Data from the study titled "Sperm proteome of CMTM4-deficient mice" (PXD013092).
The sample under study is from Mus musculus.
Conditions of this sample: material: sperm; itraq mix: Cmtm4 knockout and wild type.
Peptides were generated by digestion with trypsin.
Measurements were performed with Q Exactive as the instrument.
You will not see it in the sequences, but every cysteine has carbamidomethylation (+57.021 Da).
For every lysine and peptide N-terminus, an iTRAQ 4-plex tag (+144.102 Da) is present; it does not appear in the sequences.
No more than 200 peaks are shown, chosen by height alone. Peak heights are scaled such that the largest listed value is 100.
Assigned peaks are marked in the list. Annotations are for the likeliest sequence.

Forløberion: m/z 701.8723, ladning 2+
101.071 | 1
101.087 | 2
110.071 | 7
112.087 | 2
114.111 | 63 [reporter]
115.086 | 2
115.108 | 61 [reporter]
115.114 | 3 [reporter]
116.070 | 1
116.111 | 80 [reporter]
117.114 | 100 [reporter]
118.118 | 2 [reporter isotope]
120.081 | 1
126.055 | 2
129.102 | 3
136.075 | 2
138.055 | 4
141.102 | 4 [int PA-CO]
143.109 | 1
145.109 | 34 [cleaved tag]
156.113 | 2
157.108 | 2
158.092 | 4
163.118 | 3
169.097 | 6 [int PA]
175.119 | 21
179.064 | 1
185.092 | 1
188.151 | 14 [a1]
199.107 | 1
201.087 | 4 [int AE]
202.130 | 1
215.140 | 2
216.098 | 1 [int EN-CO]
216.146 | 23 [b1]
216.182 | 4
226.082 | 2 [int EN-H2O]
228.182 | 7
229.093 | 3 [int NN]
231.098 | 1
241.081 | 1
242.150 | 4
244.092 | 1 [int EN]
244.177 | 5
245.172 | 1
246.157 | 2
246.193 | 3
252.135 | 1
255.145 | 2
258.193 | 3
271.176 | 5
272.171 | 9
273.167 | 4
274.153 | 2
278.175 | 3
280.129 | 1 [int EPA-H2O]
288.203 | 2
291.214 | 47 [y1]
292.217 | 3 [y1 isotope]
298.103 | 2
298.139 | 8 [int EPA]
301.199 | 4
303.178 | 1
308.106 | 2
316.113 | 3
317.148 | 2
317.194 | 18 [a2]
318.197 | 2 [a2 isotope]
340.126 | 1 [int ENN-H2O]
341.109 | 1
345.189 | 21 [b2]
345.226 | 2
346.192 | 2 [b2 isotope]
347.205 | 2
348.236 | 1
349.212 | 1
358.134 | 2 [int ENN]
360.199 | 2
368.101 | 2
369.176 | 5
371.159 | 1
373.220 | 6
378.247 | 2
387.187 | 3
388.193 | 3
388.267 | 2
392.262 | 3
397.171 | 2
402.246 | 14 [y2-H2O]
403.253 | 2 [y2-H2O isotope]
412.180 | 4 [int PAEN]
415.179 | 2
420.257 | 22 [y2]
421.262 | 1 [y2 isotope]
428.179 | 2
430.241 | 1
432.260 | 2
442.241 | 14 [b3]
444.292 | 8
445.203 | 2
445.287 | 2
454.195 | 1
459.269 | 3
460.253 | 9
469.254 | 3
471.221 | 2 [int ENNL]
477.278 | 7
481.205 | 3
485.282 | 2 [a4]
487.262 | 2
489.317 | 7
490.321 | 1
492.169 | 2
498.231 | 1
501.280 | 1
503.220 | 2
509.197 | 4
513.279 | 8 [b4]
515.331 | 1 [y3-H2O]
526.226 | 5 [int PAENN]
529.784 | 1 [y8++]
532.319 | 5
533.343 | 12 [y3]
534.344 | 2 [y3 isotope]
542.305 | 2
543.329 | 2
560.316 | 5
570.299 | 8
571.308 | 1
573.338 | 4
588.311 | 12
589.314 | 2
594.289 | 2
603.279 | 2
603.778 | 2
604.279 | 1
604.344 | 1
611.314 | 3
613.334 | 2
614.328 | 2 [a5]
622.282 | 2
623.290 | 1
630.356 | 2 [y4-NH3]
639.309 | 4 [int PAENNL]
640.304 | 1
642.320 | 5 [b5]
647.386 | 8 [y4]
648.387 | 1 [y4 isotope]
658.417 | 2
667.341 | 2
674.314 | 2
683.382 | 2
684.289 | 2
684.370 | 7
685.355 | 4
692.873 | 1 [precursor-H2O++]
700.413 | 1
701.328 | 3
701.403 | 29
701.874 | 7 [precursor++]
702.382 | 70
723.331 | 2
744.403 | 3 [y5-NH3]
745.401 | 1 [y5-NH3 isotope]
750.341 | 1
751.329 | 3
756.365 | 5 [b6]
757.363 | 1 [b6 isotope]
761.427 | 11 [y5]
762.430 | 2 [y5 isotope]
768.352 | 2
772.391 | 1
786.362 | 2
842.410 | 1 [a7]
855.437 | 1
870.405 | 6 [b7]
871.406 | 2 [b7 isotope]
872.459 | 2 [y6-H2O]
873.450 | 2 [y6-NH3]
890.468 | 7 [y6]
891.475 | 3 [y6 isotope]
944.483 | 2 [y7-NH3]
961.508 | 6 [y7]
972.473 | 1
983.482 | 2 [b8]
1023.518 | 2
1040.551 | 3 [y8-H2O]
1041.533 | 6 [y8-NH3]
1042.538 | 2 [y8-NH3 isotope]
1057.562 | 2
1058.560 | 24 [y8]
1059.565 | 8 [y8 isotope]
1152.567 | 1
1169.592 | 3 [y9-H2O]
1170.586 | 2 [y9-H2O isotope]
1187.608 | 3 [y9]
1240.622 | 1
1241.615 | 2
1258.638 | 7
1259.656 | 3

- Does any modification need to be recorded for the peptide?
  The answer is no.

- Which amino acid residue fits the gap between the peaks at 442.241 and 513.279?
  For a gap of 71.038, the match is alanine (A), with residue mass 71.037.

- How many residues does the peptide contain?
  It contains 10 residues.

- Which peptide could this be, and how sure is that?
  AEPAENNLEK [near certain, 99%]